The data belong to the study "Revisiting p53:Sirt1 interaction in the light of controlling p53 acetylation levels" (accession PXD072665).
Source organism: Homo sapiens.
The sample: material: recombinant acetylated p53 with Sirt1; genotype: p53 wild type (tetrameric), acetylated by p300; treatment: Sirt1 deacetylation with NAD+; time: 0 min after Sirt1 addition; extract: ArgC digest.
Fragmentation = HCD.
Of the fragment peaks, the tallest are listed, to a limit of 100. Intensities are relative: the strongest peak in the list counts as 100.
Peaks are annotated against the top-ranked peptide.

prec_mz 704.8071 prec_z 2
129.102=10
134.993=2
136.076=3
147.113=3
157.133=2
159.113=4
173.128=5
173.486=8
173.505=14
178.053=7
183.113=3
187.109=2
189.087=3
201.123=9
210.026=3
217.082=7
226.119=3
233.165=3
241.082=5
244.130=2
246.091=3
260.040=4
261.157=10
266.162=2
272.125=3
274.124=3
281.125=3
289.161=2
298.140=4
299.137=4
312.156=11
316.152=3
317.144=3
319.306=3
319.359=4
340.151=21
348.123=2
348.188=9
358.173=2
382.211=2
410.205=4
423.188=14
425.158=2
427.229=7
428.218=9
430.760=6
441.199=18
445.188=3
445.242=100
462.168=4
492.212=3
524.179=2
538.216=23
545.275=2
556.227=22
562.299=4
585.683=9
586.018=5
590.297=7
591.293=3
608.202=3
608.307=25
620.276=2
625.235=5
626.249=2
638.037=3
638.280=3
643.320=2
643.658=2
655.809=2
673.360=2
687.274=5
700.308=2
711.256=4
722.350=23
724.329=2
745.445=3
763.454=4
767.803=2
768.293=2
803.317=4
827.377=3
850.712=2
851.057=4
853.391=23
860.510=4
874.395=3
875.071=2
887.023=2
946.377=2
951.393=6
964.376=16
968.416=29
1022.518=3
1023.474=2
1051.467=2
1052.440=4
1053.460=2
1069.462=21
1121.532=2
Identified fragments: 147.113: y1 +K | 261.157: y2 +N | 348.188: y3 +S | 445.242: y4 +P | 608.307: y5 +Y | 722.350: y6 +N | 853.391: y7 +M | 968.416: y8 +D | 1069.462: y9 +T | 241.082: b2 +[-17.0265]-QE | 340.151: b3 +V | 441.199: b4 +T | 556.227: b5 +D | 687.274: b6 +M | 964.376: b8 +NY | 129.102: y1-H2O | 244.130: y2-NH3 | 427.229: y4-H2O | 428.218: y4-NH3 | 590.297: y5-H2O | 951.393: y8-NH3 | 1052.440: y9-NH3 | 423.188: b4-H2O | 538.216: b5-H2O | 312.156: a3 | 173.128: internal-VT-CO | 183.113: internal-VT-H2O | 189.087: internal-TD-CO | 201.123: internal-VT | 217.082: internal-TD | 246.091: internal-MN | 281.125: internal-PSN-H2O | 298.140: internal-VTD-H2O | 299.137: internal-PSN | 316.152: internal-VTD | 348.123: internal-TDM | 462.168: internal-TDMN | 524.179: internal-DMNY | 136.076: imm. Y
Best match: [-17.0265]-QEVTDMNYPSNK
ID confidence: 99%
Matched intensity: 70% | Cleavages seen: 10 of 11 | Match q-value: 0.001 | Protein: NAD-dependent protein deacetylase sirtuin-1 (SIRT1, Q96EB6) | Protein positions: 735-746 | Neutral mass: 1407.600 Da | Order taken from the database: Q1-E2